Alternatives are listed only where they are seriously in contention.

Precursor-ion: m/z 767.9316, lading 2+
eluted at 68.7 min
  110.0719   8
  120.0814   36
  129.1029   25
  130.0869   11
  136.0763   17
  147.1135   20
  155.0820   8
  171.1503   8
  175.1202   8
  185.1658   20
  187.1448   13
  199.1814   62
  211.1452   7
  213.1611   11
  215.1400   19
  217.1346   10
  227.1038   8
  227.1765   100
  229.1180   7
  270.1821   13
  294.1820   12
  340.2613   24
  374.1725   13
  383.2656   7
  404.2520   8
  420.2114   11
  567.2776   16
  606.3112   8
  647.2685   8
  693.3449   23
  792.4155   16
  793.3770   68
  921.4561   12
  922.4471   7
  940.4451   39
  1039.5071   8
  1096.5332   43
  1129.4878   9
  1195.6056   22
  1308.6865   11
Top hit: IIIVGVFPEFSGEK
Assignment confidence: secure, 99%
Backbone bonds with an ion: 9 of 13
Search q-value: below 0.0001
Precursor neutral mass: 1533.849 Da
Labelled peaks:
- 227.1765: b2
- 793.3770: y7
- 199.1814: a2
- 1096.5332: y10
- 940.4451: y8
- 120.0814: imm F
- 129.1029: y1-18
- 340.2613: b3
- 1195.6056: y11
- 147.1135: y1
- 185.1658: internal IV-28
- 567.2776: y5
- 374.1725: internal FPE
- 270.1821: internal IVG
- 1308.6865: y12
- 130.0869: y1-17
- 420.2114: y4
- 213.1611: internal IV
- 647.2685: internal PEFSGE
- 1039.5071: y9
- 227.1038: internal PE
- 383.2656: internal IIVG
Further peaks fit a co-eluting peptide: LTYTLDEIEGPFEVSSDGTVK, 3+, precursor 767.38. Ions: b2 215.1400, y4 404.2520, y6 606.3112, y7 693.3449, y8 792.4155, y9 921.4561

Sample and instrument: Proteolysis was carried out with trypsin. Fragmentation by HCD.